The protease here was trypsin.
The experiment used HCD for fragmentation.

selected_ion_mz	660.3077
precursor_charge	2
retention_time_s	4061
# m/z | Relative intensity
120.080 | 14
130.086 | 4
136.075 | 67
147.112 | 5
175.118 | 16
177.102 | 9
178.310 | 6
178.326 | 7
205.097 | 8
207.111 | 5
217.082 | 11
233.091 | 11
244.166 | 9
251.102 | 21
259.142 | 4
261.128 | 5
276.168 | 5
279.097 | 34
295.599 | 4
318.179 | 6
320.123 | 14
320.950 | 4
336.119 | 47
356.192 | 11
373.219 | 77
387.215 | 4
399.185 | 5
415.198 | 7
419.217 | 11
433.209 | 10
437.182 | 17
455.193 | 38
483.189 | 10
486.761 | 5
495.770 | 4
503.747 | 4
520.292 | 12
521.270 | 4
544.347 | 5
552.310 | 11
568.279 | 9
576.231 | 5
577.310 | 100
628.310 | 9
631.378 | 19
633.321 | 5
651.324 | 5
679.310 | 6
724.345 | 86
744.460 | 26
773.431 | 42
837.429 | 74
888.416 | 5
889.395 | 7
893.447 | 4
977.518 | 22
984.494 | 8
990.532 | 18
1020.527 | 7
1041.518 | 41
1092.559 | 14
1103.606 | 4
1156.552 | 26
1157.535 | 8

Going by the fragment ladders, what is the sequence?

The precursor is at m/z 660.3077, its charge is 2+, and its neutral mass is 1318.601 Da.

y ladder as read from the C-terminus, with water plus a proton (19.018) as the base:
y1 175.118: +156.100 = R
y2 276.168: +101.050 = T
y3 373.219: +97.051 = P
y4 520.292: +147.073 = F
y5 577.310: +57.018 = G
y6 724.345: +147.035 = M(+15.99)
y7 837.429: +113.084 = L/I
y8 984.494: +147.065 = F
y9 1041.518: +57.024 = G
y10 1156.552: +115.034 = D
Delta mass, final y ion to intact peptide (MH+): 163.06 = Y

The b ions, taken from the N-terminus, build up from a proton (1.007):
b2 279.097: +278.090 = a gap (could be D + Y, or F + M, or M + M(+15.99), in either order)
b3 336.119: +57.022 = G
b4 483.189: +147.070 = F

matched_peptide = YDGFLM[+15.9949]GFPTR; calculated_mass = 1318.602 Da. Caveat: nothing in these steps tells L from I.

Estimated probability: 0.99
What each peak is: y1 175.118, y2 276.168, y3 373.219, y4 520.292, y5 577.310, y6 724.345, y7 837.429, y7(2+) 419.217, y8 984.494, y9 1041.518, y9(2+) 521.270, y10 1156.552, b2 279.097, b3 336.119, b4 483.189, y2-17 259.142, y3-17 356.192, y7-64 773.431, y9-64 977.518, b6-64 679.310, a2 251.102, a4 455.193, prec-64(2+) 628.310, internal GF-28 177.102, internal GF 205.097, internal LM[+15.9949] 261.128, internal GFL 318.179, internal DGF 320.123, internal DGFL 433.209, F immonium 120.080, Y immonium 136.075